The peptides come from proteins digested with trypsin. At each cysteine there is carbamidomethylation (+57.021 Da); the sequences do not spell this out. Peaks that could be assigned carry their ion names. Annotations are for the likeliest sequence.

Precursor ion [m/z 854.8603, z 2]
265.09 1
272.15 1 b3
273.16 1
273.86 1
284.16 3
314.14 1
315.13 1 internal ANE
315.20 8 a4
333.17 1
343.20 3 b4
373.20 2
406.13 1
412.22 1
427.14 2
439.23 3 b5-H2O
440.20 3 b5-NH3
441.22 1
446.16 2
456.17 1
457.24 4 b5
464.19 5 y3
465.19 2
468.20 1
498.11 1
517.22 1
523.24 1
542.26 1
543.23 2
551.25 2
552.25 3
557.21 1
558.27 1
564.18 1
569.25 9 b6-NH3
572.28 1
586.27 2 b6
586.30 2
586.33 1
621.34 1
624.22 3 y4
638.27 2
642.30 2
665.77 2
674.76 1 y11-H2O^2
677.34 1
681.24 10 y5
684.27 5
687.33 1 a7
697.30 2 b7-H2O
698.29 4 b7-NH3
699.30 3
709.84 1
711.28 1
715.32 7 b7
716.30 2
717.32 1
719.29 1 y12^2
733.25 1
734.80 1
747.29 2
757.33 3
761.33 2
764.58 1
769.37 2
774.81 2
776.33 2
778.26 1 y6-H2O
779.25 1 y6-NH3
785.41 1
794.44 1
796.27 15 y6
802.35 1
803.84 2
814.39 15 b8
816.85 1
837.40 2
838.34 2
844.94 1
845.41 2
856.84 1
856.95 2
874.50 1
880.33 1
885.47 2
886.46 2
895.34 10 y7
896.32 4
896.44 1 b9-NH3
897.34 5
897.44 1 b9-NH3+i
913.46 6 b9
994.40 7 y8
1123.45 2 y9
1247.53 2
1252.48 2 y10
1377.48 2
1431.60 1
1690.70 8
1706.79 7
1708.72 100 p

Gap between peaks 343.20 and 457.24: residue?
Taking the difference yields 114.04, in agreement with asparagine (N), residue mass 114.04.

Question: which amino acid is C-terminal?
The residue is arginine (R).

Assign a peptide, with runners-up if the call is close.
TGLANEEVVN[Deamidated]GCCER
Confidence: 0.99